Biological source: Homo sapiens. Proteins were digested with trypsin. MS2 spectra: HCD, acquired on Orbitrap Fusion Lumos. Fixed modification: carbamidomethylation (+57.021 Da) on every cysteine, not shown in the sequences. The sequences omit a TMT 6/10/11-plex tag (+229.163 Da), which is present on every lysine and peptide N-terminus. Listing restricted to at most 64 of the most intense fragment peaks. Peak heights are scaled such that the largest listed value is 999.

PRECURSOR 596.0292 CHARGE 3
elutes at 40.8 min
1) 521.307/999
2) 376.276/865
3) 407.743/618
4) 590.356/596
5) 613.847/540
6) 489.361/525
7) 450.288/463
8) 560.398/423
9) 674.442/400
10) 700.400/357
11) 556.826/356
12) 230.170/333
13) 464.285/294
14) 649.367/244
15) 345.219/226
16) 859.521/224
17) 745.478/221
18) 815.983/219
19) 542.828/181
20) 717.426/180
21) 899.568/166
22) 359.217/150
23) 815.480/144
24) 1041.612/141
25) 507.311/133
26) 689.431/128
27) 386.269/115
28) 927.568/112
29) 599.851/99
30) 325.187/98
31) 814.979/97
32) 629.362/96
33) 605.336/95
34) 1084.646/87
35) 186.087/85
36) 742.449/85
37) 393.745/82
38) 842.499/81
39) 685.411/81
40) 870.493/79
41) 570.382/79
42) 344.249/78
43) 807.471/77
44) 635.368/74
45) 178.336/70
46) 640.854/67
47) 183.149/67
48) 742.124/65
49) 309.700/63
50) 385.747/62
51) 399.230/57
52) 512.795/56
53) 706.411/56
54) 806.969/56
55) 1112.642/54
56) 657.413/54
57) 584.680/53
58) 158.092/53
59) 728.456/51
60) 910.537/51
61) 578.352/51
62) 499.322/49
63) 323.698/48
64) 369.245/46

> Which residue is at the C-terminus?
Lysine (K).

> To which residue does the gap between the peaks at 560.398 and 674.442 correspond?
Spacing 114.044 -> asparagine (N), residue mass 114.043.

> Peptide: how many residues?
Length: 12 residues.

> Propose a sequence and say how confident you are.
1. RPYAPINANAIK (confident)

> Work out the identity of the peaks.
376.276: y1, 489.361: y2, 560.398: y3, 674.442: y4, 745.478: y5, 859.521: y6, 386.269: b1, 323.698: b3++, 717.426: b4, 359.217: b4++, 407.743: b5++, 927.568: b6, 464.285: b6++, 1041.612: b7, 521.307: b7++, 1112.642: b8, 556.826: b8++, 613.847: b9++, 649.367: b10++, 657.413: y4-NH3, 728.456: y5-NH3, 842.499: y6-NH3, 629.362: b3-NH3, 700.400: b4-NH3, 399.230: b5-NH3++, 910.537: b6-NH3, 512.795: b7-NH3++, 605.336: b9-NH3++, 640.854: b10-NH3++, 689.431: a4, 899.568: a6, 1084.646: a8, 590.356: prec-NH3+++, 158.092: internal NA-CO, 186.087: internal NA, 325.187: internal PIN, 230.170: intact tag

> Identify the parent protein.
Metastasis-associated protein MTA2 (MTA2, O94776), residues 481 to 492.